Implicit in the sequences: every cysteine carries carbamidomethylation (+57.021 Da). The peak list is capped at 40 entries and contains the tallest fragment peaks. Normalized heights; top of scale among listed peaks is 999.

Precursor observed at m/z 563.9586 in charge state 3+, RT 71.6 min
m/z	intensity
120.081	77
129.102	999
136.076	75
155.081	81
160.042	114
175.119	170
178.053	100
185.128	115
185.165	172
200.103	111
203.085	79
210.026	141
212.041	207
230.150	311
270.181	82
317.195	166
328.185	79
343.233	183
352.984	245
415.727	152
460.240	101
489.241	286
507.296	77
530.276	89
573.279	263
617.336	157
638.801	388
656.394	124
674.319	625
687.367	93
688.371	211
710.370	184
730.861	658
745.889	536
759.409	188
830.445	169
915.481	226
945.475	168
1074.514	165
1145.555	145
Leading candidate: TKLAMAEDAAAKGDAAR (0.99)
Monoisotopic mass: 1688.8516 Da
Mass error: +1.4 ppm
Matched intensity: 55%
Bonds covered: 14 of 16
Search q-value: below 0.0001
Protein match: Uncharacterized protein (DT376_25895, A0A367M3S6)
Organism: Pseudomonas aeruginosa
Observed mass: 1688.854 Da
Marked peaks:
120.081	77	?
129.102	999	?
136.076	75	?
155.081	81	?
160.042	114	?
175.119	170	y(1)
178.053	100	?
185.128	115	int LA
185.165	172	?
200.103	111	?
203.085	79	int AM
210.026	141	?
212.041	207	?
230.150	311	b(2)
270.181	82	?
317.195	166	y(3)
328.185	79	?
343.233	183	b(3)
352.984	245	?
415.727	152	y(9)^2+
460.240	101	?
489.241	286	y(5)
507.296	77	?
530.276	89	y(16)^3+
573.279	263	y(12)^2+
617.336	157	y(6)
638.801	388	y(13)^2+
656.394	124	?
674.319	625	y(14)^2+
687.367	93	?
688.371	211	y(7)
710.370	184	?
730.861	658	y(15)^2+
745.889	536	?
759.409	188	y(8)
830.445	169	y(9)
915.481	226	?
945.475	168	y(10)
1074.514	165	y(11)
1145.555	145	y(12)
Apparently also in the isolation window: VLDIVQPTDK, charge 2, m/z 564.32; its peaks: b(3) 328.185, y(4) 460.240, y(6) 687.367, y(8) 915.481

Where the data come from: Species sampled: Pseudomonas aeruginosa PAO1. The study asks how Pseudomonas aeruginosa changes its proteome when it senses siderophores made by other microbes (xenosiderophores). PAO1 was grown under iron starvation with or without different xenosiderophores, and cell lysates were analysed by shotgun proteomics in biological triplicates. Conditions of this sample: strain: PAO1; material: cell lysate; medium: iron-starvation medium. Peptides were produced with trypsin as the protease. Note that the instrument was Q Exactive.